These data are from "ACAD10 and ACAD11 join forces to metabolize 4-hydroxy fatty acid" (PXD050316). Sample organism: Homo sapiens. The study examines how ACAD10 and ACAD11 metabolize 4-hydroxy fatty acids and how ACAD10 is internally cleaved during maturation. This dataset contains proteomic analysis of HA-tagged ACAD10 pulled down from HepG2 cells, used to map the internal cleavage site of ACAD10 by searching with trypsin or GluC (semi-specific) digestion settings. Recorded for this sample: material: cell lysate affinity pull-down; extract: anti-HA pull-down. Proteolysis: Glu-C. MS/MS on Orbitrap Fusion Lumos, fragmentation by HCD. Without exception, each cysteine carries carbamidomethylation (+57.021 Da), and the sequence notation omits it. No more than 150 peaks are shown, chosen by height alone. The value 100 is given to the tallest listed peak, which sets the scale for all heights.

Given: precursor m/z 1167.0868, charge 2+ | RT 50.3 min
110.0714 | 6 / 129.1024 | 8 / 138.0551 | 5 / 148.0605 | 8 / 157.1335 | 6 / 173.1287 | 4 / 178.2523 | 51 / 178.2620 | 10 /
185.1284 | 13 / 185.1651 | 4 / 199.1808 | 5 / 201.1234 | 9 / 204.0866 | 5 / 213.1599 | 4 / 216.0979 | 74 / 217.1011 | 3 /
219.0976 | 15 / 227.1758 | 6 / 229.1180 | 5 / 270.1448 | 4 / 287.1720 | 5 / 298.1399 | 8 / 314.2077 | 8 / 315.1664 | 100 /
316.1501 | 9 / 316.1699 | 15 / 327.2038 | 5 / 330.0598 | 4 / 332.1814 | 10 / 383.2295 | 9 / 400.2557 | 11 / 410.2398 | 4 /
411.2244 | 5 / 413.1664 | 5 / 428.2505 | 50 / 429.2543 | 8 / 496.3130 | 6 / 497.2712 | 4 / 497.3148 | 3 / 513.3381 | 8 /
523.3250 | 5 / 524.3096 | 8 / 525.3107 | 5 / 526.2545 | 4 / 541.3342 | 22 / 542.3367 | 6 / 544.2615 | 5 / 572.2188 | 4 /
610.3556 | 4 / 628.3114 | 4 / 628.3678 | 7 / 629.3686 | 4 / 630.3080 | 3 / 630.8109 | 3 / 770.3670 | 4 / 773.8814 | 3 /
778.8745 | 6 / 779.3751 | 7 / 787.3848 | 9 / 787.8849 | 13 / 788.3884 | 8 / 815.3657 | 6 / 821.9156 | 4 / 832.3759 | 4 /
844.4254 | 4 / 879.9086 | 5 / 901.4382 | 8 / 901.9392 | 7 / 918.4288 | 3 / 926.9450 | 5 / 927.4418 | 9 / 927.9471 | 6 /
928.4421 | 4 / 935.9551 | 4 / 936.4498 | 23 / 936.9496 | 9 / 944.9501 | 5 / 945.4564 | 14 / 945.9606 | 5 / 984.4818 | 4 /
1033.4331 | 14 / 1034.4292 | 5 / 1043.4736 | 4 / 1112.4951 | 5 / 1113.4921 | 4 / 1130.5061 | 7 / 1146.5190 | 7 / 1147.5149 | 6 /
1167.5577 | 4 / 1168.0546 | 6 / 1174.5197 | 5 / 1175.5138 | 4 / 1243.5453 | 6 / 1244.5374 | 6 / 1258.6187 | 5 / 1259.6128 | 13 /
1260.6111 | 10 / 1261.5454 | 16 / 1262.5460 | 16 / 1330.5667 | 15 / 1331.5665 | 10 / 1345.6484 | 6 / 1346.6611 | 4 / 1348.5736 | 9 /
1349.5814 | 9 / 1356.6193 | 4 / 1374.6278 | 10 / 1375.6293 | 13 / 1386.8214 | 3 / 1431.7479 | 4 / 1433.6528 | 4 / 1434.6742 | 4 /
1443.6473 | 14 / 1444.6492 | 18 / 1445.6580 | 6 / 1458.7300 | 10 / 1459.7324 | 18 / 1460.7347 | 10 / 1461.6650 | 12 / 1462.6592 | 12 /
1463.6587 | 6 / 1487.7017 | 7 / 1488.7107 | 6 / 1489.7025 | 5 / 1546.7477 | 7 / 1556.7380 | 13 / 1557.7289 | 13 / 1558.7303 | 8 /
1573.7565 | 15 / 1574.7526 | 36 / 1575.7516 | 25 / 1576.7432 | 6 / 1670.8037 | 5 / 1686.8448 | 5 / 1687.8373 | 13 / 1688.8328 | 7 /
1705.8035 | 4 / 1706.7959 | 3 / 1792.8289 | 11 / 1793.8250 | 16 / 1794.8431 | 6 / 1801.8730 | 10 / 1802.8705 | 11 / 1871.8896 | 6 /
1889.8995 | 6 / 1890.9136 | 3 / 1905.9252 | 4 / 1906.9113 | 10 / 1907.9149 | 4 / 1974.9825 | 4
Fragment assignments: 148.0605: y(1), 157.1335: internal-IA-CO, 173.1287: internal-LS-CO, 185.1284: internal-IA, 185.1651: internal-VI-CO, 199.1808: internal-IL-CO, 201.1234: internal-LS, 213.1599: internal-VI, 216.0979: b(2), 217.1011: b(2)+i, 219.0976: y(2), 227.1758: internal-IL, 229.1180: internal-LD, 287.1720: a(3), 298.1399: b(3)-NH3, 314.2077: internal-ILS, 315.1664: b(3), 316.1501: internal-SLD, 316.1699: b(3)+i, 327.2038: internal-NVI, 332.1814: y(3), 400.2557: a(4), 410.2398: b(4)-H2O, 411.2244: b(4)-NH3, 428.2505: b(4), 429.2543: b(4)+i, 513.3381: a(5), 523.3250: b(5)-H2O, 524.3096: b(5)-NH3, 525.3107: b(5)-NH3+i, 541.3342: b(5), 542.3367: b(5)+i, 610.3556: b(6)-H2O, 628.3678: b(6), 629.3686: b(6)+i, 778.8745: b(14)-NH3²⁺, 779.3751: y(14)-NH3²⁺, 787.3848: b(14)²⁺, 787.8849: y(14)²⁺, 788.3884: y(14)²⁺+i, 901.4382: b(16)²⁺, 901.9392: b(16)²⁺+i, 935.9551: b(17)-H2O²⁺, 936.4498: b(17)-NH3²⁺, 936.9496: b(17)-NH3²⁺+i, 944.9501: b(17)²⁺, 1258.6187: b(11), 1345.6484: b(12), 1346.6611: b(12)+i, 1458.7300: b(13), 1459.7324: y(13), 1460.7347: y(13)+i, 1556.7380: b(14)-NH3, 1557.7289: b(14)-NH3+i, 1558.7303: b(14)-NH3+2i, 1573.7565: b(14), 1574.7526: y(14), 1575.7516: y(14)+i, 1576.7432: y(14)+2i, 1686.8448: b(15), 1705.8035: y(15), 1706.7959: y(15)+i, 1792.8289: y(16), 1793.8250: y(16)+i, 1794.8431: y(16)+2i, 1801.8730: b(16), 1802.8705: b(16)+i, 1871.8896: b(17)-NH3, 1905.9252: y(17)
Proposed peptide: TNVILSMDNNRSLDLDSIIAE
Match probability: 0.90
Also possible: TNVILSMDNSRNLDLDSIIAE [0.05]
Mods: none | Chemical formula: C97H165N27O37S | Error: +0.4 ppm | Intensity explained: 58% | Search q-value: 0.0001 | Observed mass: 2332.159 Da | Order not fixed by the main ion series: T1-N2, N9-R11